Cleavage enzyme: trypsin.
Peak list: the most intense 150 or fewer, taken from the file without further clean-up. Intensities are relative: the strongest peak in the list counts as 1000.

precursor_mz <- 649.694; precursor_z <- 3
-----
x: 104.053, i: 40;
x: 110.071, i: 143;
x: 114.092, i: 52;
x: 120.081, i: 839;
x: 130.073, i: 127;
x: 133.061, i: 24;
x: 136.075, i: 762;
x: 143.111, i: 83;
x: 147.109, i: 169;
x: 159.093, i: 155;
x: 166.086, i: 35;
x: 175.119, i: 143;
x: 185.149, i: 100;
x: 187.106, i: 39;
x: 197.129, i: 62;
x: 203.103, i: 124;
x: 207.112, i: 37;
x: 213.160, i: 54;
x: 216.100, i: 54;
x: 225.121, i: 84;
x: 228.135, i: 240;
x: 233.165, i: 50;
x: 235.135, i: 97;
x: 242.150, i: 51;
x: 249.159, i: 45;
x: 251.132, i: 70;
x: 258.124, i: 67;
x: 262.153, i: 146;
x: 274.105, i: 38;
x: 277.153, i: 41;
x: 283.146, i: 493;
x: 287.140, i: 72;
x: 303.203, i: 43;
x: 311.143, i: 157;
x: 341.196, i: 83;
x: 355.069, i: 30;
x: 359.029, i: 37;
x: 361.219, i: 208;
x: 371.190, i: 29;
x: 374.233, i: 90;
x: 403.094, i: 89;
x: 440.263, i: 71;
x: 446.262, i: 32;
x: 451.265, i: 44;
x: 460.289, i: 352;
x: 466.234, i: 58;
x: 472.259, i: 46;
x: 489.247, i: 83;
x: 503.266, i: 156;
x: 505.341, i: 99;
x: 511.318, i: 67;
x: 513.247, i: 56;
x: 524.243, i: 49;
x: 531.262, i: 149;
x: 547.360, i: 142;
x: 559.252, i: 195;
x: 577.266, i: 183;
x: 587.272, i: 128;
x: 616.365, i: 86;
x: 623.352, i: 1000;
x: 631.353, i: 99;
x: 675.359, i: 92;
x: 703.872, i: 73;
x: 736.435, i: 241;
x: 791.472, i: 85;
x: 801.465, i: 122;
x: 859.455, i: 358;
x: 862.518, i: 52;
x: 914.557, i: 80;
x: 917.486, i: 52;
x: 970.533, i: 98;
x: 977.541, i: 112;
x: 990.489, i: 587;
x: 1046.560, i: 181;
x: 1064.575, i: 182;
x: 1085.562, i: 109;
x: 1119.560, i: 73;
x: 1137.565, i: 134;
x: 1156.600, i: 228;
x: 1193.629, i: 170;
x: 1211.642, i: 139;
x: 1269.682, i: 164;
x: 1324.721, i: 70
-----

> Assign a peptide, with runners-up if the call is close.
LNLLSHLADSFIYVVSR - 99%

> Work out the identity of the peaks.
175.119	y1+
262.153	y2+
361.219	y3+
460.289	y4+
623.352	y5+
736.435	y6+
970.533	y8+
1085.562	y9+
1156.600	y10+
1269.682	y11+
703.872	y12++
917.486	y16++
228.135	b2+
791.472	b7+
862.518	b8+
977.541	b9+
1064.575	b10+
1211.642	b11+
1324.721	b12+
1046.560	b10-H2O+
1193.629	b11-H2O+
187.106	VS internal
249.159	IY-CO internal
274.105	ADS internal
277.153	IY internal
451.265	LLSH internal
110.071	imm. H
120.081	imm. F
136.075	imm. Y

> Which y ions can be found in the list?
y1, y2, y3, y4, y5, y6, y8, y9, y10, y11, y12 and y16.

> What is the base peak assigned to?
Ion y5+ is the peak at m/z 623.352: the last 5 residues (YVVSR), charge 1+.